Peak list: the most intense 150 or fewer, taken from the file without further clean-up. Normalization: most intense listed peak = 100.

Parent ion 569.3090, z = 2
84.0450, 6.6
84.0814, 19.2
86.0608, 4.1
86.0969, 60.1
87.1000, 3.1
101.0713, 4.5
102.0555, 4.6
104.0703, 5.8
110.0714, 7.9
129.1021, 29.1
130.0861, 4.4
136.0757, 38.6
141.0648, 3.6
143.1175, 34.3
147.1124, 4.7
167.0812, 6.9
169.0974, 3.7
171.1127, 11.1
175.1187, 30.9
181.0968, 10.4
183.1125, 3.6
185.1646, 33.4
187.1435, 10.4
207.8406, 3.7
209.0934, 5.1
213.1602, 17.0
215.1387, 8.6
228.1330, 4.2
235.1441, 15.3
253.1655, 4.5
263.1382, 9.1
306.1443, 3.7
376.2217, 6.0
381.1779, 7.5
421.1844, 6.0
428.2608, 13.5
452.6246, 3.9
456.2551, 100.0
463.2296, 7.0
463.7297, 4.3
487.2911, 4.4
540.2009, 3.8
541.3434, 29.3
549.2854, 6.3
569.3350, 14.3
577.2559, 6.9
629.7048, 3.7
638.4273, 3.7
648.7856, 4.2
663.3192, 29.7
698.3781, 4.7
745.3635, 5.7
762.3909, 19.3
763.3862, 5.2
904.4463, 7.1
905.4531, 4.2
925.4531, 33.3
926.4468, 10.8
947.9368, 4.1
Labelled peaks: y1 at 175.1187; y3 at 421.1844; y4 at 549.2854; y5 at 663.3192; y6 at 762.3909; y7 at 925.4531; y7++ at 463.2296; b2 at 213.1602; b3 at 376.2217; y6-NH3 at 745.3635; a2 at 185.1646; VY-CO internal at 235.1441; VY internal at 263.1382; Imm-K-NH3 at 84.0814; Imm-L/I at 86.0969; Imm-Y at 136.0757; Imm-L/I 13C at 87.1000; y7++ 13C at 463.7297
Match: LVYVNKMDR, secure
Monoisotopic mass: 1136.6012 Da
Explained intensity: 45%
Bond coverage: 6 of 8
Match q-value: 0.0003
Neutral mass: 1136.603 Da

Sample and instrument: The proteins had been digested by trypsin. Mass spectrometer: Q Exactive. Fragmentation method: HCD.